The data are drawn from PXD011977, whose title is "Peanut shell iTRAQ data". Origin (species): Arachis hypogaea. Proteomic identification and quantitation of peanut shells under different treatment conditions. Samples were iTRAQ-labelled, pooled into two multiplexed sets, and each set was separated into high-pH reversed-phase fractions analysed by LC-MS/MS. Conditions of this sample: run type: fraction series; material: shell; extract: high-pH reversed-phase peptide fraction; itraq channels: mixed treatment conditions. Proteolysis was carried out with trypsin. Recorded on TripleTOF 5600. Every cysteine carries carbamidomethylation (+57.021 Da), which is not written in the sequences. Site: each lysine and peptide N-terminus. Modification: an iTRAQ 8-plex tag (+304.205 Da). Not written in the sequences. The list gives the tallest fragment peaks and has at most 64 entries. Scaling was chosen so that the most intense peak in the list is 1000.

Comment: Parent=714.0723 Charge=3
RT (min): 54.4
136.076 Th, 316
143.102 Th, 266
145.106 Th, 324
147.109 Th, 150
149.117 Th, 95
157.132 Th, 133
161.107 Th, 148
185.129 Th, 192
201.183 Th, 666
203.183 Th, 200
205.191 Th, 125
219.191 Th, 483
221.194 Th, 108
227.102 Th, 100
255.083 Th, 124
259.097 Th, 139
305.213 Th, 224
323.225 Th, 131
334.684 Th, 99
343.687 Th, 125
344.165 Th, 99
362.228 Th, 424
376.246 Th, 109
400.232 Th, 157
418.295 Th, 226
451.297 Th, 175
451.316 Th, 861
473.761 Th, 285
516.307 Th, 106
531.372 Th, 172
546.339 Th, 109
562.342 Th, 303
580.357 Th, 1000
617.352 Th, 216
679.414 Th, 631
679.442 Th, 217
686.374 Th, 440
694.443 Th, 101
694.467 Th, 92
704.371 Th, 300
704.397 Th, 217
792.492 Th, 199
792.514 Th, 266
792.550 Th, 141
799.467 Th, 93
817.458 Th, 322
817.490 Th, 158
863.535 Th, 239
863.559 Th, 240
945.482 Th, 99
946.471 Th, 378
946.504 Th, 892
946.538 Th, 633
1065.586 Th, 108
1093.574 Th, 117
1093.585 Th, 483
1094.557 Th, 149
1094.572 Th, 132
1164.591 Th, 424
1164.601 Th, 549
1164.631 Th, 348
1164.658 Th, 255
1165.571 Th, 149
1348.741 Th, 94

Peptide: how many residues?
Residue count: 15.

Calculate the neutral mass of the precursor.
Neutral mass: 2139.195 Da; formula: (m/z − 1.00728) × 3.

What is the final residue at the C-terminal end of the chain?
K (lysine).

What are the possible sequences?
GPGTSIEFALAIVEK (0.99)

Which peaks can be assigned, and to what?
* 305.213 = whole tag
* 362.228 = b1
* 451.316 = y1
* 516.307 = b3
* 562.342 = y2-H2O
* 580.357 = y2
* 617.352 = b4
* 679.442 = y3
* 686.374 = b5-H2O
* 704.397 = b5
* 792.514 = y4
* 799.467 = b6-H2O
* 817.458 = b6
* 863.559 = y5
* 946.504 = b7
* 1065.586 = a8
* 1093.585 = b8
* 1164.631 = b9
* 1348.741 = b11

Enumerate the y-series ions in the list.
y1, y2, y3, y4 and y5.

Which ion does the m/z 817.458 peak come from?
m/z 817.458 is due to b6, that is, the first 6 residues (GPGTSI), charge 1+.